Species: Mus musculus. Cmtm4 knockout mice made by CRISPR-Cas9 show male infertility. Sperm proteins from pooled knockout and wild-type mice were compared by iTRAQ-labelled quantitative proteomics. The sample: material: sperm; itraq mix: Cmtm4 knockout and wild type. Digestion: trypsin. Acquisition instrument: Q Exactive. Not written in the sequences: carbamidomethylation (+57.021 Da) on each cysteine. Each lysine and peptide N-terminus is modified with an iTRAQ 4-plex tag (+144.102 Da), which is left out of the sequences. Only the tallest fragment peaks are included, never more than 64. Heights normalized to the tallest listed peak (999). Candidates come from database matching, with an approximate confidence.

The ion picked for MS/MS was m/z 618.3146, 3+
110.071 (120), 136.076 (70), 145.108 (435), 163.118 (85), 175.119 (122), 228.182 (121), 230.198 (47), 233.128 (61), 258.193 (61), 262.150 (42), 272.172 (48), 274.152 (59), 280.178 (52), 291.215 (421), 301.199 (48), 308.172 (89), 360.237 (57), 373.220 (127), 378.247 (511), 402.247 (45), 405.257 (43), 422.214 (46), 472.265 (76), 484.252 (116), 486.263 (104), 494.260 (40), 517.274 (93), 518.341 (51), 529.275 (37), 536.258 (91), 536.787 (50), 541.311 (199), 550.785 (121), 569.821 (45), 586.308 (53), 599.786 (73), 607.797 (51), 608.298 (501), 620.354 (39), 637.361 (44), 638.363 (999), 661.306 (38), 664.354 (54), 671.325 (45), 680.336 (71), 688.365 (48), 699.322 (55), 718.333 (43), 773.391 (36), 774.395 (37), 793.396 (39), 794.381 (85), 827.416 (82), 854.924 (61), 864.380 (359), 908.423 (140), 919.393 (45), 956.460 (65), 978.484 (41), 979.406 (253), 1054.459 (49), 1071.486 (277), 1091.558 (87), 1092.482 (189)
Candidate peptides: {"YNNYKEDPYSK": "90%"}
Modified residues: only the fixed ones | Elemental formula: C76[13C]9H125N18[15N]3O25 | Calculated monoisotopic mass: 1851.9368 Da | Precursor error: -8.0 ppm | Matched intensity: 55% | Protein's organism: Mus musculus | Measured neutral mass: 1851.922 Da | Residues the ladder does not order: none
What each peak is: 136.08 -> imm. Y, 145.11 -> cleaved tag, 262.15 -> y3-H2O++, 280.18 -> a1, 291.22 -> y1, 308.17 -> b1, 360.24 -> y2-H2O, 378.25 -> y2, 402.25 -> int. KE, 422.21 -> b2, 486.26 -> b5++, 517.27 -> int. KED, 536.26 -> b3, 541.31 -> y3, 550.79 -> b6++, 599.79 -> b7-NH3++, 608.30 -> b7++, 620.35 -> y4-H2O, 638.36 -> y4, 664.35 -> int. NNYK, 671.33 -> a4, 680.34 -> int. YKED, 699.32 -> b4, 773.39 -> y10++